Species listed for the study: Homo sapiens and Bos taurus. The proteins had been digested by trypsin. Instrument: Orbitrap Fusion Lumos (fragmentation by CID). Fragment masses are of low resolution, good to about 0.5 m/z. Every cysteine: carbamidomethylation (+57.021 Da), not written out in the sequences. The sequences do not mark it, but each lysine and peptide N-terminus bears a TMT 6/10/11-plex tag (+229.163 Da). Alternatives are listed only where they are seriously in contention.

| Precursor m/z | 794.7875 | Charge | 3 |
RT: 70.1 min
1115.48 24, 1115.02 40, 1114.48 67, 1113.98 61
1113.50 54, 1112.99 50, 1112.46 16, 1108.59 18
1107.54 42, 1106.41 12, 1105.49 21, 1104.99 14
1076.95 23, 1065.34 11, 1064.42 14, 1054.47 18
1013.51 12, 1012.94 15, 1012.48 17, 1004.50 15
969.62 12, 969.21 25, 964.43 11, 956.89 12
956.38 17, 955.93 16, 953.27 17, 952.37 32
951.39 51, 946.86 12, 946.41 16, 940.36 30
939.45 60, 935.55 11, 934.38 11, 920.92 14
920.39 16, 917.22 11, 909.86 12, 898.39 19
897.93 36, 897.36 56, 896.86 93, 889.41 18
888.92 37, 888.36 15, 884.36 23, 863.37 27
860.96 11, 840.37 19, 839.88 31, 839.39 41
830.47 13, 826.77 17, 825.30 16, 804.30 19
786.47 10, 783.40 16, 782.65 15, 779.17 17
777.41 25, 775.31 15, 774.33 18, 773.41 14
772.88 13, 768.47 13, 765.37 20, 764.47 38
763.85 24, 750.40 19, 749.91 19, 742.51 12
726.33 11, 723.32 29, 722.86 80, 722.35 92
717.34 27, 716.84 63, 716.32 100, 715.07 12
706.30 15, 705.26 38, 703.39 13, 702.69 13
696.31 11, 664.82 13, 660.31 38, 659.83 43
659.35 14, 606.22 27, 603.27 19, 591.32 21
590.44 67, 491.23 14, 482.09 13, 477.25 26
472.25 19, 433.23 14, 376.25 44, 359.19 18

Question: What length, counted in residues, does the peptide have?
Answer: Its length is 15 residues.

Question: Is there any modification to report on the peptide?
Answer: No.

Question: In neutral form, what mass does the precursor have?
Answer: 2381.341 Da; that is (m/z − 1.00728) times 3.

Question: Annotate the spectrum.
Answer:
376.25  y1
477.25  y2
590.44  y3
705.26  y4
939.45  y6
1054.47  y7
749.91  y9 2+
863.37  y11 2+
920.39  y12 2+
955.93  y13 2+
1012.48  y14 2+
359.19  b1
472.25  b2
884.36  b6
664.82  b8 2+
722.35  b9 2+
839.39  b11 2+
896.86  b12 2+
591.32  y3 M+1
940.36  y6 M+1

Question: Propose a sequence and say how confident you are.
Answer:
1. ELANQVSKDFSDITK (99%)

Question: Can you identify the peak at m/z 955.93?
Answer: At m/z 955.93 the ion is y13 2+, which denotes the last 13 residues (ANQVSKDFSDITK), charge 2+.

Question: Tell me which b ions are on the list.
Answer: b1, b2, b6, b8, b9, b11 and b12.

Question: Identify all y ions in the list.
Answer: y1, y2, y3, y4, y6, y7, y9, y11, y12, y13 and y14.